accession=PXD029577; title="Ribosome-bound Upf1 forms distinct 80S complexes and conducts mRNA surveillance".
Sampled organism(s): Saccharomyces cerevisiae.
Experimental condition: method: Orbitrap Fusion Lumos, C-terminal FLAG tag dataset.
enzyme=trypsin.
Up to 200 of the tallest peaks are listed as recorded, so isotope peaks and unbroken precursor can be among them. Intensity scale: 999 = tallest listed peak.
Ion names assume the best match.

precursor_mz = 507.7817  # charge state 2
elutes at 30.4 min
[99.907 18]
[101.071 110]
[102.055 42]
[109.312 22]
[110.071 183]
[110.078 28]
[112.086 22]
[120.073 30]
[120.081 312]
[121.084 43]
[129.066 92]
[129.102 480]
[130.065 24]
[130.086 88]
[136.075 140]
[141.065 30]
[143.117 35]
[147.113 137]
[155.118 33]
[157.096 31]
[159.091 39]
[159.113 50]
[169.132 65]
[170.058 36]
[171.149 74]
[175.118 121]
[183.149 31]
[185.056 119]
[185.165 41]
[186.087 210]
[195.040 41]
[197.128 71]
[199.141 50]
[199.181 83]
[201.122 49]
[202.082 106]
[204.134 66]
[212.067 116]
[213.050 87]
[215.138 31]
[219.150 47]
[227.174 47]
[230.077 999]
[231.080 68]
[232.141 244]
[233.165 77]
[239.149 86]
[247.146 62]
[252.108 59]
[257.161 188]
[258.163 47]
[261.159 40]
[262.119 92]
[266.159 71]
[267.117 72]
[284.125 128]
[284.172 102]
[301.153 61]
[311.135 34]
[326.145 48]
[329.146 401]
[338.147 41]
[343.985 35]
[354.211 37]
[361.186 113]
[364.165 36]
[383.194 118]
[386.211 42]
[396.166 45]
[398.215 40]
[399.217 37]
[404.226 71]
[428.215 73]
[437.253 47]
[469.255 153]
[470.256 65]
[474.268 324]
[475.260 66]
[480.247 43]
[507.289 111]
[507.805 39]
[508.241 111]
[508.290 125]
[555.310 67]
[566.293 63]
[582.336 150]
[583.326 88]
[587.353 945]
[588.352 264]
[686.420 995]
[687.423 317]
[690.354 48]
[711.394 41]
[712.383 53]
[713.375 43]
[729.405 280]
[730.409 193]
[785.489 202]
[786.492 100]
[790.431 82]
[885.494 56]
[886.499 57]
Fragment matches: 175.118 (y1); 232.141 (y2); 361.186 (y3); 474.268 (y4); 587.353 (y5); 686.420 (y6); 785.489 (y7); 230.077 (b2); 329.146 (b3); 428.215 (b4); 212.067 (b2-18); 213.050 (b2-17); 311.135 (b3-18); 202.082 (a2); 301.153 (a3); 199.181 (IL-28 internal); 227.174 (IL internal); 102.055 (E immonium); 112.086 (R-17 immonium); 231.080 (b2 isotope); 588.352 (y5 isotope); 687.423 (y6 isotope); 786.492 (y7 isotope)
Candidate sequences: {"DNVVILEGR": 0.99}
Formula: C43H75N13O15
Calculated mass: 1013.5506 Da
Error: -1.7 ppm
Explained intensity: 47%
Bonds covered: 7 of 8
Species: Saccharomyces cerevisiae
Order not fixed by the main ion series: D1-N2